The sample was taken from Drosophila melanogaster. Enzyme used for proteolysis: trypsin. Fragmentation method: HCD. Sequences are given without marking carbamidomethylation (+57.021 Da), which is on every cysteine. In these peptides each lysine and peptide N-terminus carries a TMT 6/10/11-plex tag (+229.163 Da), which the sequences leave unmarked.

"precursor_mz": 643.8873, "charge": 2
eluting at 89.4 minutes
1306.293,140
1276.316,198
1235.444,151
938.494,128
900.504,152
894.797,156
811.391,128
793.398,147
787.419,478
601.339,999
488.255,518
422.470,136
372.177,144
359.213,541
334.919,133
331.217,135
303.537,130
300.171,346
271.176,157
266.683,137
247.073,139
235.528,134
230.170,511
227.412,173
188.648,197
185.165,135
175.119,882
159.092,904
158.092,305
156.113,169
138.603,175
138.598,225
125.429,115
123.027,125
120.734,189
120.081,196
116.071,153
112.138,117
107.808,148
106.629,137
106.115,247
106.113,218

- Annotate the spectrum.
  y1 (175.119); b1 (359.213); b2 (488.255); b3 (601.339); b4 (787.419); b5 (900.504); y1-NH3 (158.092); y2-NH3 (271.176); a1 (331.217); internal-LW (300.171); imm(W) (159.092); tag ion (230.170)

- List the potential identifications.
  EELWLVLR
How sure: 0.98
Lower-ranked matches: -